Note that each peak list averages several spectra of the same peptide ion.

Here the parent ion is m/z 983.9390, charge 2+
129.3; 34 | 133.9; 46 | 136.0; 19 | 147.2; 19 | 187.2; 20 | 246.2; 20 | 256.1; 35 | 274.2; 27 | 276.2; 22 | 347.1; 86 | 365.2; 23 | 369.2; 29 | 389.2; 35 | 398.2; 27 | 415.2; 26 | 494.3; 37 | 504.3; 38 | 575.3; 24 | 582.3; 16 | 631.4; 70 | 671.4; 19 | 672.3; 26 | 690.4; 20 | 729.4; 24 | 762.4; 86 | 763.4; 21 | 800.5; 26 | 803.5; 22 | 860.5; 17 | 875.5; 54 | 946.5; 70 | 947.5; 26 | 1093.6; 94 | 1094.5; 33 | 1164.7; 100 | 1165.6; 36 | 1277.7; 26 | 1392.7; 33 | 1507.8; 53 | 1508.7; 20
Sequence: ADC(cam)LDDLAFAIMHEMSK [99%]
Modifications: carbamidomethylation on C3
Monoisotopic mass: 1965.8635 Da
Backbone bonds with an ion: 14 of 16
Residues the ladder does not order: A1-D2, M15-S16
Peaks accounted for: y(1) at 147.2 | b(2) at 187.2 | b(3) at 347.1 | y(3) at 365.2 | y(4) at 494.3 | b(5) at 575.3 | y(5) at 631.4 | b(6)-H2O at 672.3 | b(6) at 690.4 | y(6) at 762.4 | y(6) 13C at 763.4 | b(7) at 803.5 | y(7) at 875.5 | y(8) at 946.5 | y(8) 13C at 947.5 | y(9) at 1093.6 | y(9) 13C at 1094.5 | y(10) at 1164.7 | y(10) 13C at 1165.6 | y(11) at 1277.7 | y(12) at 1392.7 | y(13) at 1507.8 | y(13) 13C at 1508.7

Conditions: The sample was sourced from Zea mays. Peptides were fragmented with HCD. The fragment scans are low resolution (about ±0.5 m/z).